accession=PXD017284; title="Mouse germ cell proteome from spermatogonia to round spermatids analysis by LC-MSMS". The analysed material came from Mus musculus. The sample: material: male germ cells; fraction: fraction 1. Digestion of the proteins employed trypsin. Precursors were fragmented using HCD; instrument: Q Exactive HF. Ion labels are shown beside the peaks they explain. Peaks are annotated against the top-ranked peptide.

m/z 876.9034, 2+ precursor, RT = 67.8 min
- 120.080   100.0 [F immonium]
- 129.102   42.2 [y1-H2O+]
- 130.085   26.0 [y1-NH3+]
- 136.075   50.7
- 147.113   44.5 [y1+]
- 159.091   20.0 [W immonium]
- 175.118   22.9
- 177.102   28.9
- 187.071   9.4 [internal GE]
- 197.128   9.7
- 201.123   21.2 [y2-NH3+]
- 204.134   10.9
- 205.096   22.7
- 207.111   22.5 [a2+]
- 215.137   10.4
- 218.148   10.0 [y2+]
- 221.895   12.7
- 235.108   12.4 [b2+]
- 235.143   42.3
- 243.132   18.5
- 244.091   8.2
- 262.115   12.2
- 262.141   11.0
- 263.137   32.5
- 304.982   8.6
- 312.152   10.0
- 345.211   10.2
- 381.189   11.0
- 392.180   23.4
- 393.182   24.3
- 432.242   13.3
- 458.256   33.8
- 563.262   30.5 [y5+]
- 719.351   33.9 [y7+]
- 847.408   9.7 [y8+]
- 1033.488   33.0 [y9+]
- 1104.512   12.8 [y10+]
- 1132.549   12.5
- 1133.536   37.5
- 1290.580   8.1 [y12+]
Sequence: FSLDGEAWQGVSEEAK
Conf.: 0.99
Modifications: none
Theoretical neutral mass: 1751.8002 Da
Share of listed intensity explained: 48%
Bonds covered: 9 of 15